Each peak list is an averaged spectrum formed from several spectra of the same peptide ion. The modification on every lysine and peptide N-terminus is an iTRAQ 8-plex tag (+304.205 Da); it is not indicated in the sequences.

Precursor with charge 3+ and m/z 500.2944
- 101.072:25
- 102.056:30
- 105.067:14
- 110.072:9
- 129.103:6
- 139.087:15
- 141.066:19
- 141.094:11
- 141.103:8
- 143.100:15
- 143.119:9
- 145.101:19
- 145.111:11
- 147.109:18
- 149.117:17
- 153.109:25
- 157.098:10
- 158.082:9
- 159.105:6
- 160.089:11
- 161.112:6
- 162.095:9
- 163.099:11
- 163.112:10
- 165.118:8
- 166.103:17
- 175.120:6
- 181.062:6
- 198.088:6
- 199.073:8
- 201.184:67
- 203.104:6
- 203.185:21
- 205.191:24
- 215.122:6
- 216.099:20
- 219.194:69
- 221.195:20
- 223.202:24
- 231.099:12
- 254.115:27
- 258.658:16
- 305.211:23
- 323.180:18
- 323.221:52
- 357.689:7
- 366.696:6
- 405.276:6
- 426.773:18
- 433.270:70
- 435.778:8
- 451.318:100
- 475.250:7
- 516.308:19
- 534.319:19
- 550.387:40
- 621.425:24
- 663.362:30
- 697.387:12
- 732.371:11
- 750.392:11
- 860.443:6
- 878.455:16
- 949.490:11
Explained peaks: {"101.072": "imm Q", "102.056": "imm E", "305.211": "whole tag", "405.276": "a1", "433.270": "b1", "451.318": "y1", "516.308": "b2-H2O", "534.319": "b2", "550.387": "y2", "621.425": "y3", "663.362": "b3", "750.392": "b4", "860.443": "b5-H2O", "878.455": "b5", "949.490": "b6"}
Ranking:
1) QTESQAVK	0.99
PTMs: only the fixed ones
Chemical formula: C50[13C]14H111N17[15N]2O21
Calculated mass: 1497.8612 Da
Explained intensity: 36%
Bond coverage: 7 of 7

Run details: This sample is of Escherichia coli origin. Dissociation method: HCD.